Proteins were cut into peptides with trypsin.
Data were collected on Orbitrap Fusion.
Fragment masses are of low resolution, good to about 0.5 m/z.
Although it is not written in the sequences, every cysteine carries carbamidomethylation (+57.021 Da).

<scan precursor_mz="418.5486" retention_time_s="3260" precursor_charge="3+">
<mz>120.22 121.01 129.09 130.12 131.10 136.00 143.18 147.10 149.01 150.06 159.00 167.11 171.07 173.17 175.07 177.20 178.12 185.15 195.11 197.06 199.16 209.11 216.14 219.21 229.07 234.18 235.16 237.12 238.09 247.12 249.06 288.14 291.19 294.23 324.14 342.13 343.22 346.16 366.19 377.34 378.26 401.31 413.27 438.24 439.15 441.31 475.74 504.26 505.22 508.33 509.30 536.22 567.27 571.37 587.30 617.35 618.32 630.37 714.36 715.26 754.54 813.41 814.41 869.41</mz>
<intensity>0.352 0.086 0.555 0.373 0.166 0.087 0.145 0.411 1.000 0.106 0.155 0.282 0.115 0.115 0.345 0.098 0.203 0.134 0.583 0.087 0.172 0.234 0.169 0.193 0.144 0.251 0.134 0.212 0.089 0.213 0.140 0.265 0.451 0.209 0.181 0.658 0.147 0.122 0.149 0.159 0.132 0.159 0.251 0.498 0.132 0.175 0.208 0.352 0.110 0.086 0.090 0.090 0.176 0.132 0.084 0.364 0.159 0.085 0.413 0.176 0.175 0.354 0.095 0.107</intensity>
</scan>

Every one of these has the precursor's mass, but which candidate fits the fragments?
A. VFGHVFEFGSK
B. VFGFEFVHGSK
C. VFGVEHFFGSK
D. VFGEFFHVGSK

Result: A, VFGHVFEFGSK.

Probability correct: 0.99
Fragment annotation: 120.22 immonium F; 129.09 y1-H2O; 147.10 y1; 216.14 y2-H2O; 234.18 y2; 247.12 b2; 291.19 y3; 438.24 y4; 439.15 y4 M+1; 441.31 b4; 475.74 y8 2+; 504.26 y9 2+; 567.27 y5; 714.36 y6; 715.26 y6 M+1; 813.41 y7; 814.41 y7 M+1